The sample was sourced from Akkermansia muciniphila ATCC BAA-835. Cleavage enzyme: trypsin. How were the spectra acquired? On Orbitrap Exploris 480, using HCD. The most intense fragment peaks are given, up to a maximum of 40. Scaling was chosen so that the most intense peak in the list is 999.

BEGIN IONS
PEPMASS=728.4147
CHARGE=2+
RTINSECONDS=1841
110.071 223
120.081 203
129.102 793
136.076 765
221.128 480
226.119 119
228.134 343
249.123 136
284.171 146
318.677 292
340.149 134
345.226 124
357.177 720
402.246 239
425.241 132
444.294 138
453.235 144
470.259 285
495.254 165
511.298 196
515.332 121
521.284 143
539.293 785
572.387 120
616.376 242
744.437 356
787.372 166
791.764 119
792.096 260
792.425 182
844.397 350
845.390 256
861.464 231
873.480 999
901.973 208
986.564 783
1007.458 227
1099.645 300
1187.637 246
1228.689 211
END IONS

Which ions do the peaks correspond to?
402.25: y3 +RVQ
515.33: y4 +I
616.38: y5 +T
744.44: y6 +Q
873.48: y7 +E
986.56: y8 +I
1099.65: y9 +L
1228.69: y10 +E
228.13: b2 +LN
357.18: b3 +E
470.26: b4 +L
340.15: b3-NH3
453.24: b4-NH3

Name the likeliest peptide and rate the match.
LNELIEQTIRVQ
Conf.: 99%
Alternative assignments: none found
Probable second peptide in the scan: EGRPVPPQYAGLKFFNVYGPNEYHK/4 at m/z 727.62, with y2 284.17, b5 539.29, y6 787.37, y7 844.40, y8 1007.46